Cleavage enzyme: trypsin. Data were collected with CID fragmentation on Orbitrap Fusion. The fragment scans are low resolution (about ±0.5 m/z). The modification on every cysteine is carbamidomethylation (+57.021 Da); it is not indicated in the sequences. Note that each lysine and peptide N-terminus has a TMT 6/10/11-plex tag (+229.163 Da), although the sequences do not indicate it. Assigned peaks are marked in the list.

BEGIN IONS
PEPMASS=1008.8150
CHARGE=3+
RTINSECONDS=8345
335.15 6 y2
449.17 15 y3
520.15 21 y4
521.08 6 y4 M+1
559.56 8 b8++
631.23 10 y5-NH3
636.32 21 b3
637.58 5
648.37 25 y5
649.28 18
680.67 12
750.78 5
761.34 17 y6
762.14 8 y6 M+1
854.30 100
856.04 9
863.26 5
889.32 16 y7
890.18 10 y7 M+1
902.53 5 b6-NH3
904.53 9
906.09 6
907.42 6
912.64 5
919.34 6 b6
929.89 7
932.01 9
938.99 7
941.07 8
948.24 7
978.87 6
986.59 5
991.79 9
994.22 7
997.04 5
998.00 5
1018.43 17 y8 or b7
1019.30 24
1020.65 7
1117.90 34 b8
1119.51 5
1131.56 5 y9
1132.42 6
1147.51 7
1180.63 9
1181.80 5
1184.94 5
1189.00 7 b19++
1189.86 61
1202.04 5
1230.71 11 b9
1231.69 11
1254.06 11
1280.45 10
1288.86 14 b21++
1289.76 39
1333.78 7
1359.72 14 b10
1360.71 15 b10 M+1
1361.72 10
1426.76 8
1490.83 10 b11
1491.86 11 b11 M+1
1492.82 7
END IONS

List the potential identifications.
ENYPEGVVLEMSNDSLEQLQANCR
Confidence in the match: confident
Competing matches: none in contention

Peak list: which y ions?
y2, y3, y4, y5, y6, y7 and y9.

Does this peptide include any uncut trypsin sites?
No.

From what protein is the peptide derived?
Adenylate kinase isoenzyme 6 homolog (PAPYR_4029, A0ABQ8UL72), residues 135 to 158.

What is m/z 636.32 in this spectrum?
m/z 636.32 represents b3, namely the first 3 residues (ENY), charge 1+.